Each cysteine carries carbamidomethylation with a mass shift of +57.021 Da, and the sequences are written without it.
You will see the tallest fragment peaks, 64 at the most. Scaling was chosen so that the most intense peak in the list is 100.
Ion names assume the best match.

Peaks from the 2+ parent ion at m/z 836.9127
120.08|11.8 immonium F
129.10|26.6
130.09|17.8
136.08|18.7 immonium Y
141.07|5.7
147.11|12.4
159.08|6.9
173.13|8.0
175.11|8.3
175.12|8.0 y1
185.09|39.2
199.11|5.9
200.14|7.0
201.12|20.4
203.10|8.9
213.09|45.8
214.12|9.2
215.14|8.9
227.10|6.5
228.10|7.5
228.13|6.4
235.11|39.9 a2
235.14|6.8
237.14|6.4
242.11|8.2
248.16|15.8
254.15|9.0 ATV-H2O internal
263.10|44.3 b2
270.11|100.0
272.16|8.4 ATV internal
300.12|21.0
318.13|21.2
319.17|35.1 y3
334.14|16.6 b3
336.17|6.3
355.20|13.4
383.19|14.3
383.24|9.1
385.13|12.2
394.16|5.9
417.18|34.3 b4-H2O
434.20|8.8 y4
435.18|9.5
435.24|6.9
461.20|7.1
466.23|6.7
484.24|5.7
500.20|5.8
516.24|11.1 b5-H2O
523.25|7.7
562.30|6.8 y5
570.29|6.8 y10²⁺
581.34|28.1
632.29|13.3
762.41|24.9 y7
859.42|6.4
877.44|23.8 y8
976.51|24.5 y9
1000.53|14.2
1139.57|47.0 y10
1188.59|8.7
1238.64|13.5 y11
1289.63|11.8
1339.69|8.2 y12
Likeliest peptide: DFATVYVDTVKDSGR, probability 99%
PTMs: none | Monoisotopic mass: 1671.8104 Da | Explained intensity: 39% | Precursor neutral mass: 1671.811 Da

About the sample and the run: The protein sample was treated with trypsin for digestion. Instrument used: Q Exactive. Fragmentation used: HCD.